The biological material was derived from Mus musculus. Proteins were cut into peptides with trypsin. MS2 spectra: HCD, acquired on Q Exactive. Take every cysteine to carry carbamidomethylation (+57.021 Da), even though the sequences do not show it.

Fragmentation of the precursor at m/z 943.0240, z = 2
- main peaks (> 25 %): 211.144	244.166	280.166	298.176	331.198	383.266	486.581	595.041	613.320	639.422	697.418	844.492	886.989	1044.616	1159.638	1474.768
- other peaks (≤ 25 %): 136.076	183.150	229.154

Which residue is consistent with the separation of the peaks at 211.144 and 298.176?
The gap amounts to 87.032; the matching residue is serine (S) at residue mass 87.032.

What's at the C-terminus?
That is lysine (K).

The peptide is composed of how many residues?
The peptide is 18 residues long.

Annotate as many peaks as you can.
y2 +PK 244.17, y3 +S 331.20, y7 697.42, y8 +F 844.49, y10 +SI 1044.62, y11 +D 1159.64, b2 +LP 211.14, b3 +S 298.18, b6 +ISD 613.32, b3-H2O 280.17, a2 183.15

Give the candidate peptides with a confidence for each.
{"LPSISDLDSIFGPVLSPK": 0.99}

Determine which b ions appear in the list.
b2, b3 and b6.

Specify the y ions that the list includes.
y2, y3, y7, y8, y10 and y11.